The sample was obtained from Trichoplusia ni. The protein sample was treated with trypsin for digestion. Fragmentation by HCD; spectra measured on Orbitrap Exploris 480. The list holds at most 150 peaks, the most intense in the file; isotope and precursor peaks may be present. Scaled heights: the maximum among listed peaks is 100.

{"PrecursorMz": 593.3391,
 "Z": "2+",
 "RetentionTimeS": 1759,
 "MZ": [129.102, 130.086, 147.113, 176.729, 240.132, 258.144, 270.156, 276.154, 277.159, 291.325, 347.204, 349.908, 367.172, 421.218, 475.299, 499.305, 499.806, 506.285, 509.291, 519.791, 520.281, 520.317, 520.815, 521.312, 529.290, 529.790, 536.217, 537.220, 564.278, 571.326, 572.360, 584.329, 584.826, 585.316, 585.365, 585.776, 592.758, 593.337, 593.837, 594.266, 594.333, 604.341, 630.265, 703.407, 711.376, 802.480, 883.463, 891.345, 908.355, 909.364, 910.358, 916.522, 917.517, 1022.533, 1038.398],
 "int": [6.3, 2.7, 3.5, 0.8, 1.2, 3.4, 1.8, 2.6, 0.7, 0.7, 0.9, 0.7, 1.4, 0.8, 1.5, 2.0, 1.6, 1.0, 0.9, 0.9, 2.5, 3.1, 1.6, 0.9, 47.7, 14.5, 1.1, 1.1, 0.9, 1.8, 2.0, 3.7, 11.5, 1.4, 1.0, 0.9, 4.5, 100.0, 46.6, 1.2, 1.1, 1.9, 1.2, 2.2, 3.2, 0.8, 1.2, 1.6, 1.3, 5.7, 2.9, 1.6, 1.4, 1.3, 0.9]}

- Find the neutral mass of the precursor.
  Take the m/z, subtract 1.00728, multiply what remains by 2, and you get 1184.664 Da.

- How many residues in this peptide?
  10 residues in total.

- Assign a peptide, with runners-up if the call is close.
  (+42.01)-ARNVVETARK
ID confidence: secure

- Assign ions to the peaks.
  y1 147.113
y4 475.299
y5 604.341
y6 703.407
y7 802.480
y8 916.522
b2 270.156
b6 711.376
b8 883.463
b9 2+ 520.281
y1-H2O 129.102
y1-NH3 130.086
b3-NH3 367.172
b9-NH3 1022.533
precursor-H2O 2+ 584.329
precursor-NH3 2+ 584.826
precursor 2+ 593.337
precursor 2+ isotope 593.837